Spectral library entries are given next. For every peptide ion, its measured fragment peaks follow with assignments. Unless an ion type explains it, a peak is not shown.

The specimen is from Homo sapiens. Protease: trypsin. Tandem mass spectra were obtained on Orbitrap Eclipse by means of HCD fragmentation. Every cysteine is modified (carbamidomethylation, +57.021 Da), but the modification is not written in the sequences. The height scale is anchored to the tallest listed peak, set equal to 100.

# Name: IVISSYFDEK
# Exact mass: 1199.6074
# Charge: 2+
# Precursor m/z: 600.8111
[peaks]
120.081  36 (imm(F))
129.102  38 (y1-H2O)
130.086  13 (y1-NH3)
136.076  24 (imm(Y))
147.112  33 (y1)
173.127  9 (int. IS-CO)
185.164  100 (a2)
201.123  16 (int. IS)
213.159  61 (b2)
258.144  14 (y2-H2O)
276.156  14 (y2)
391.181  22 (y3)
538.247  24 (y4)
788.347  28 (y6)
875.375  85 (y7)
988.463  81 (y8)
//
Confidence: very strong

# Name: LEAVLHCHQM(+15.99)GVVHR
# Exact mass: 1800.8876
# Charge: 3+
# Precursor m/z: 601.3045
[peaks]
175.119  98 (y1)
215.138  89 (a2)
243.133  100 (b2)
300.155  25 (int. EAV)
312.178  43 (y2)
314.171  51 (b3)
411.247  56 (y3)
538.268  25 (y9-CH4SO²⁺)
567.334  64 (y5)
570.264  46 (y9²⁺)
606.793  46 (y10-CH4SO²⁺)
607.293  56 (y10-CH4SO²⁺ 13C)
638.794  66 (y10²⁺)
639.293  88 (y10²⁺ 13C)
650.377  39 (y6-CH4SO)
663.334  42 (y11-CH4SO²⁺)
663.839  46 (y11-CH4SO²⁺ 13C)
695.336  50 (y11²⁺)
695.838  67 (y11²⁺ 13C)
748.390  52 (y13-CH4SO²⁺)
748.890  63 (y13-CH4SO²⁺ 13C)
778.436  28 (y7-CH4SO)
780.388  70 (y13²⁺)
844.910  26 (y14²⁺)
915.488  48 (y8-CH4SO)
1075.530  38 (y9-CH4SO)
//
Confidence: very strong

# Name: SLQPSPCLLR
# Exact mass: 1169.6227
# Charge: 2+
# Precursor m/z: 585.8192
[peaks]
173.129  30 (a2)
175.119  7 (y1)
201.123  12 (b2)
288.203  4 (y2)
329.182  6 (b3)
329.690  9 (y5²⁺)
476.755  11 (y8-H2O²⁺)
658.368  9 (y5)
745.402  8 (y6)
842.454  100 (y7)
953.491  5 (y8-NH3)
970.521  9 (y8)
//
Confidence: very strong